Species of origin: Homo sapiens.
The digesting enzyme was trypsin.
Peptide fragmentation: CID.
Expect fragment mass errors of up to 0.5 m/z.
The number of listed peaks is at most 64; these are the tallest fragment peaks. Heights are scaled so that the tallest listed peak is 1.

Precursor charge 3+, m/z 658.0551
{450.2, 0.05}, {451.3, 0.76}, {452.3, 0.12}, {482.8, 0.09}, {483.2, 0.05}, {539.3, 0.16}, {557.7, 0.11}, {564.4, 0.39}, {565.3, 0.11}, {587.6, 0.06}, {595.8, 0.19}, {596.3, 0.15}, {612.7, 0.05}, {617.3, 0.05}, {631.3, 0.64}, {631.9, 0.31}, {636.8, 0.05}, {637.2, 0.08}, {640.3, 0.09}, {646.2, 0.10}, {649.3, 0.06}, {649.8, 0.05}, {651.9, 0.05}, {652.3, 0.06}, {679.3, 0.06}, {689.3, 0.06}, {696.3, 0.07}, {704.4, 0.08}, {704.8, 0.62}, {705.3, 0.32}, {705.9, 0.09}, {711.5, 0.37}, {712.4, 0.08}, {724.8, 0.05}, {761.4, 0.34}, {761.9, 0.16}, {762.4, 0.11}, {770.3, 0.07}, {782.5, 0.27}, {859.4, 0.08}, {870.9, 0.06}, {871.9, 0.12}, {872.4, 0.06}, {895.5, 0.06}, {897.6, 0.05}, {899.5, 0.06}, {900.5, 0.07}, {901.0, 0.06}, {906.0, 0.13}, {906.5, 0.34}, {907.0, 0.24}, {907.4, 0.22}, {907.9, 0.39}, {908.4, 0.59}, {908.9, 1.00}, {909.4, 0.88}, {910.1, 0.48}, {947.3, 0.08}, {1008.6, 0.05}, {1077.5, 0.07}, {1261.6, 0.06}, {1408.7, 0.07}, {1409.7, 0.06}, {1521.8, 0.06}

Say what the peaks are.
451.3 (y1+ +K(tmtpro)), 564.4 (y2+ +I), 711.5 (y3+ +F), 782.5 (y4+ +A), 895.5 (y5+ +L), 1008.6 (y6+ +I), 482.8 (b5++), 1077.5 (b6+ +I), 539.3 (b6++), 595.8 (b7++ +L), 1261.6 (b8+ +A), 631.3 (b8++), 1408.7 (b9+ +F), 704.8 (b9++), 1521.8 (b10+ +I), 761.4 (b10++), 689.3 (b3-NH3+), 652.3 (precursor-H2O+++), 452.3 (y1+ M+1), 565.3 (y2+ M+1), 712.4 (y3+ M+1), 1409.7 (b9+ M+1)

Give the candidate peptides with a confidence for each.
#1 (tmtpro)-MNREEILAFIK(tmtpro) (prob. 0.99)